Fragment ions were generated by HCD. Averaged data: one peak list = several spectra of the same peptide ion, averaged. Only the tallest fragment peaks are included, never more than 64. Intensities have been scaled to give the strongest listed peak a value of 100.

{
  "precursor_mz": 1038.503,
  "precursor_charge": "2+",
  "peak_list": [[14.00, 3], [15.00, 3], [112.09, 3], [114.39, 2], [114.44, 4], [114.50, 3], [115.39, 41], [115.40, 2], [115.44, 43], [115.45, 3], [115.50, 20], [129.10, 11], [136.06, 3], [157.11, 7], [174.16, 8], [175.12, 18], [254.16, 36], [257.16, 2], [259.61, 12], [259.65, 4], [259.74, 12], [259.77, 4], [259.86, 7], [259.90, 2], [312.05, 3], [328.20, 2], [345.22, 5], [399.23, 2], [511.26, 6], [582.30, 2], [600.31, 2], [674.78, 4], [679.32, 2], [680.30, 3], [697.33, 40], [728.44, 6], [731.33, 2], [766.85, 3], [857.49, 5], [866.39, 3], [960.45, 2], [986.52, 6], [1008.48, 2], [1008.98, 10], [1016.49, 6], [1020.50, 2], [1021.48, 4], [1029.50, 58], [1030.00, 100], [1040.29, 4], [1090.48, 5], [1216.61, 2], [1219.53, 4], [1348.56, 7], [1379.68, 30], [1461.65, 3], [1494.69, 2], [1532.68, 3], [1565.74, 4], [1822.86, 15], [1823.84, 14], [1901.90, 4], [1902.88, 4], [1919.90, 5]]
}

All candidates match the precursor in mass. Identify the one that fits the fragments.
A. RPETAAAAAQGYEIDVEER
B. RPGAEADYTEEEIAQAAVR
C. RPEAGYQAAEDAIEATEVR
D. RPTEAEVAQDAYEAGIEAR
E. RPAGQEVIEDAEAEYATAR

The answer is B.

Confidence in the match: 0.99
Peak identities:
| m/z | ion |
|---|---|
| 112.09 | immonium R-NH3 |
| 157.11 | y1-H2O |
| 175.12 | y1 |
| 254.16 | b2 |
| 257.16 | y2-NH3 |
| 328.20 | y3-NH3 |
| 345.22 | y3 |
| 399.23 | y4-NH3 |
| 511.26 | b5 |
| 582.30 | b6 |
| 674.78 | b12^2 |
| 679.32 | b7-H2O |
| 680.30 | b7-NH3 |
| 697.33 | b7 |
| 728.44 | y7 |
| 731.33 | b13^2 |
| 766.85 | b14^2 |
| 857.49 | y8 |
| 866.39 | b16^2 |
| 960.45 | y18^2 |
| 986.52 | y9 |
| 1029.50 | prec-H2O^2 |
| 1030.00 | prec-NH3^2 |
| 1090.48 | b10 |
| 1216.61 | y11 |
| 1219.53 | b11 |
| 1348.56 | b12 |
| 1379.68 | y12 |
| 1461.65 | b13 |
| 1494.69 | y13 |
| 1532.68 | b14 |
| 1565.74 | y14 |
| 1822.86 | y17 |
| 1823.84 | y17+i |
| 1901.90 | b18 |
| 1902.88 | y18-NH3 |
| 1919.90 | y18 |